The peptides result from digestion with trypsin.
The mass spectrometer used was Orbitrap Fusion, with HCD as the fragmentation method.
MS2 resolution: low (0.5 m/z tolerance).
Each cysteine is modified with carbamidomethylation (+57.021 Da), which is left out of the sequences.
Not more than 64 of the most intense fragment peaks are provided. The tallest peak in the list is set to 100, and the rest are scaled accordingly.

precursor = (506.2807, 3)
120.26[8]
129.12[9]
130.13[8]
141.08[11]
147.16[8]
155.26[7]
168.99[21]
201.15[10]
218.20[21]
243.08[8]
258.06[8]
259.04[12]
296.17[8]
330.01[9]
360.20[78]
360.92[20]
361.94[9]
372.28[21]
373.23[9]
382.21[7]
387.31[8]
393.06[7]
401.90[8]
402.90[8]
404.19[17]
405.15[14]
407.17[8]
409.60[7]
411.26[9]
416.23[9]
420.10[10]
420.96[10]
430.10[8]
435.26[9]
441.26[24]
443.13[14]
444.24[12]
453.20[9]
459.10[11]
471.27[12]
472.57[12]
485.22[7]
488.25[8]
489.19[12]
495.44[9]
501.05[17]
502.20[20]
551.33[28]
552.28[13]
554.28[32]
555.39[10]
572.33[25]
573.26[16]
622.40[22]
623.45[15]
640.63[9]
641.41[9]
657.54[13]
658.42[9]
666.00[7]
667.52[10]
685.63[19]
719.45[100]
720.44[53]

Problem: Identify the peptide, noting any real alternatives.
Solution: LSLEEILPAFGEAK [99%]

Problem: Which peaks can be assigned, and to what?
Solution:
y7 719.45
y7^2 360.20
y7 13C 720.44
b5-18 554.28
y5 551.33
b5 572.33
y6 622.40
y2 218.20
y4 404.19
y5 13C 552.28
b2 201.15
b5-18 13C 555.39
y1-18 129.12
y1 147.16
imm F 120.26
b3-18 296.17

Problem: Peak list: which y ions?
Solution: y1, y2, y4, y5, y6 and y7.